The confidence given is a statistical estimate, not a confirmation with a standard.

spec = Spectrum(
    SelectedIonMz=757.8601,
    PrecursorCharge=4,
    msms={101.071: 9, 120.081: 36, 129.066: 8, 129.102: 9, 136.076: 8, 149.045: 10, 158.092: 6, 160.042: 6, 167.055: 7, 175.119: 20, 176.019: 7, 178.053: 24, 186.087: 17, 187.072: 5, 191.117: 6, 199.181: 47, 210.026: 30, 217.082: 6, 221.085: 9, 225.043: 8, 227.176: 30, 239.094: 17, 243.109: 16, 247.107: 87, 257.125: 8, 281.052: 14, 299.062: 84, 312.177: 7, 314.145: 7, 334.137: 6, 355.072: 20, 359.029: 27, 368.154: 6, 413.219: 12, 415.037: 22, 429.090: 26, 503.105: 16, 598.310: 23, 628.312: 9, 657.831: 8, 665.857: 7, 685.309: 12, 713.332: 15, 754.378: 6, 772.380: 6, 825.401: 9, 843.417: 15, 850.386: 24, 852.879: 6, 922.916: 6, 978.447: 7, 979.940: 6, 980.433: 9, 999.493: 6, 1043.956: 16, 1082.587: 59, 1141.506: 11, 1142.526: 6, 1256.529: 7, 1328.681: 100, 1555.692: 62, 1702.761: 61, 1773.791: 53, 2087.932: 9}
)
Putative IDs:
- LLSEGGGGTAVGANAAFGEIDYQHDGQTHR (very high)
Modifications: none | Formula: C128H194N40O46 | Calculated mass: 3027.4071 Da | Precursor mass error: +1.4 ppm | Share of listed intensity explained: 48% | Bonds covered: 20 of 29 | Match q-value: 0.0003 | Residues the ladder does not order: S3-T9, G18-E19, G26-Q27
Fragment assignments:
101.071  Imm-Q
120.081  Imm-F
129.066  internal-GA
136.076  Imm-Y
158.092  y1-NH3
175.119  y1
186.087  internal-AN
187.072  internal-EG
199.181  a2
217.082  internal-SE
227.176  b2
243.109  internal-GAN
257.125  internal-ANA
312.177  y2
314.145  internal-GANA
334.137  internal-FGE
413.219  y3
598.310  y5
685.309  y11++
713.332  y6
754.378  b9-H2O
772.380  b9
825.401  b10-H2O
843.417  b10
850.386  y7
922.916  y16++
978.447  y8
979.940  y17++
999.493  b12
1043.956  y19++
1141.506  y9
1256.529  y10
1555.692  y13
1702.761  y14
1773.791  y15

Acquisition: Proteolysis: trypsin. The mass spectrometer was Orbitrap Fusion. Note that fragments of known charge are reported as if singly charged.